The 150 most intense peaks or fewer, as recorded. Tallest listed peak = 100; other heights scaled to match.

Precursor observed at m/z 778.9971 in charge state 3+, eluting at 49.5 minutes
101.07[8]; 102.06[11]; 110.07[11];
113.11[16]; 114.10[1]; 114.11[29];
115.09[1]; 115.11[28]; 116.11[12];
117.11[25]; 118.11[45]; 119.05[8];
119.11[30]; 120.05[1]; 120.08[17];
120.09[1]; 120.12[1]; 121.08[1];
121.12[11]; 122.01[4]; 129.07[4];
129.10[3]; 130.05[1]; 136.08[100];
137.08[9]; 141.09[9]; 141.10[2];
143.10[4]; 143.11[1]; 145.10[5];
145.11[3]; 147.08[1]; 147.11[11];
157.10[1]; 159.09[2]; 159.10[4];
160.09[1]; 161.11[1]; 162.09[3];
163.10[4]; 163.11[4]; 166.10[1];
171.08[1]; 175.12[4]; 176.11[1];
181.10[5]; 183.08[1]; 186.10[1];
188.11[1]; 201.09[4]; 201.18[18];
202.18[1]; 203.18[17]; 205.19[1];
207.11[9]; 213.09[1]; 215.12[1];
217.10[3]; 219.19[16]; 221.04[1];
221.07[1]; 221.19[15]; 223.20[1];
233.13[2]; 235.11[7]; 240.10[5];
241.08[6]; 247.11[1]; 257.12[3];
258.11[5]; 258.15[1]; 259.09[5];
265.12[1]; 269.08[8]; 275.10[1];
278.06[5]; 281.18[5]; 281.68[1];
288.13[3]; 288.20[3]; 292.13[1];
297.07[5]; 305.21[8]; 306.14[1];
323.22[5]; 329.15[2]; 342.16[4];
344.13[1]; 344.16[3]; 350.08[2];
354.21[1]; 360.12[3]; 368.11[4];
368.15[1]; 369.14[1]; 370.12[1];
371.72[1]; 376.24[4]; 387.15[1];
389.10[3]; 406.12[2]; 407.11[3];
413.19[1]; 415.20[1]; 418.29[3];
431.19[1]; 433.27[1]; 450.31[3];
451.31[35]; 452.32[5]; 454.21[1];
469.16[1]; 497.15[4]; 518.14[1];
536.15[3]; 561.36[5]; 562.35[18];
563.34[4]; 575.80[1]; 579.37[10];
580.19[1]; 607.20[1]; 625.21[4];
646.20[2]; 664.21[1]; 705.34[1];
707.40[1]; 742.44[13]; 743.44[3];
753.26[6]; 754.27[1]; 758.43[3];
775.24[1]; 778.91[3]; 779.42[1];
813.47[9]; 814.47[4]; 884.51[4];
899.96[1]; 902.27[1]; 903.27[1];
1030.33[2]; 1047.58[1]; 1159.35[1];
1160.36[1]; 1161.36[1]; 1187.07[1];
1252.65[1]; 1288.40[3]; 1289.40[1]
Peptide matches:
* FC[Methylthio]AEQQC[Methylthio]QEEYAAYQK[iTRAQ8plex] [confident, 99%]
Modified residues: methylthio (MMTS) blocking on C2, methylthio (MMTS) blocking on C7 and an iTRAQ 8-plex tag on K16 | Molecular formula: C92[13C]7H147N24[15N]O32S4 | Explained intensity: 64% | Backbone bonds with an ion: 14 of 15 | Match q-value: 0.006 | Neutral mass: 2333.969 Da
Fragment annotation:
- 101.07: immonium Q
- 102.06: immonium E
- 113.11: reporter
- 114.10: reporter
- 114.11: reporter
- 115.11: reporter
- 116.11: reporter
- 117.11: reporter
- 118.11: reporter
- 119.11: reporter
- 120.12: reporter
- 121.12: reporter
- 136.08: immonium Y
- 137.08: immonium Y M+1
- 183.08: int AE-H2O
- 201.09: int AE
- 207.11: int YA-CO
- 221.04: int C[Methylthio]A
- 235.11: int YA
- 240.10: int EQ-H2O
- 241.08: int EE-H2O
- 257.12: int QQ
- 258.11: int EQ
- 259.09: int EE
- 269.08: a2
- 278.06: int QC[Methylthio]
- 281.68: y2-NH3^2
- 292.13: int YQ
- 297.07: b2
- 306.14: int YAA
- 329.15: int AEQ
- 350.08: int C[Methylthio]AE
- 368.11: b3
- 371.72: y3^2
- 387.15: int QEE
- 451.31: y1
- 452.32: y1 M+1
- 497.15: b4
- 561.36: y2-H2O
- 562.35: y2-NH3
- 579.37: y2
- 607.20: b5-H2O
- 625.21: b5
- 742.44: y3
- 743.44: y3 M+1
- 753.26: b6
- 754.27: b6 M+1
- 813.47: y4
- 814.47: y4 M+1
- 884.51: y5
- 902.27: b7
- 903.27: b7 M+1
- 1030.33: b8
- 1047.58: y6
- 1159.35: b9
- 1160.36: b9 M+1
- 1161.36: b9 M+2
- 1288.40: b10
- 1289.40: b10 M+1

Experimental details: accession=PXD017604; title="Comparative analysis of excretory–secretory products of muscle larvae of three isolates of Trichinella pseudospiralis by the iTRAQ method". Sample organism: Trichinella pseudospiralis. Recorded for this sample: material: excretory-secretory products of muscle larvae; time: muscle larva stage; isolates mixed: USA, Australia, Russia (2 channels each). Proteins were cut into peptides with trypsin. Spectra from Q Exactive.